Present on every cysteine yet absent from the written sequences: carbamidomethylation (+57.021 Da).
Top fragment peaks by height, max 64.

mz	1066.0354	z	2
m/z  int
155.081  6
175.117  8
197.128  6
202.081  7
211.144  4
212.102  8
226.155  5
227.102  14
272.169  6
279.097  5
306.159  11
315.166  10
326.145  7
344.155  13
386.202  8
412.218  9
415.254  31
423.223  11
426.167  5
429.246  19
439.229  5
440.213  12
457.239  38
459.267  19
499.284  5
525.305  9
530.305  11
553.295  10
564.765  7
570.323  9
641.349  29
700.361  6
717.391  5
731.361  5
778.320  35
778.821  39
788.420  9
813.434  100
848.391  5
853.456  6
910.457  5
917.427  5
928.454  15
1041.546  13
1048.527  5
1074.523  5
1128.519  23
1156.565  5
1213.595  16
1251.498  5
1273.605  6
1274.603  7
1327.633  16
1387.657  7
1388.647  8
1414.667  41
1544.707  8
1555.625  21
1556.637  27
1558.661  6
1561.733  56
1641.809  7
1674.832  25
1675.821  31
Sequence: AASNIIFSNGDLDPWAGGGIR (90%)
Mods: none | Chemical formula: C94H143N27O30 | Monoisotopic mass: 2130.0494 Da | Precursor error: +3.2 ppm | Share of listed intensity explained: 54% | Cleavages seen: 13 of 20 | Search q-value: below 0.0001 | Observed mass: 2130.056 Da | Order not fixed by the main ion series: A1-N4, P14-W15, G17-I20
Peak identities:
  813.434 y8
  1561.733 y15
  1414.667 y14
  457.239 b5
  1674.832 y16
  459.267 y5
  429.246 a5
  1213.595 y12
  1327.633 y13
  928.454 y9
  344.155 b4
  1041.546 y10
  440.213 b5-NH3
  530.305 y6
  315.166 internal-SNI
  553.295 b6-NH3
  570.323 b6
  1544.707 y15-NH3
  386.202 internal-ASNI
  175.117 y1
  212.102 b3-H2O
  326.145 b4-H2O
  202.081 internal-SN
  700.361 b7-NH3
  717.391 b7
  1156.565 y11
  910.457 y9-H2O
  439.229 b5-H2O

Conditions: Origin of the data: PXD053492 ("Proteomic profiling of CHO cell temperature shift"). In terms of species, the sample is from Cricetulus griseus. Sample conditions: strain: CHO-K1 (monoclonal antibody producing); material: cells; medium: SFM-II; treatment: temperature shift to 31 °C. Protein cleavage by trypsin. Tandem mass spectra were obtained on Orbitrap Eclipse by means of HCD fragmentation.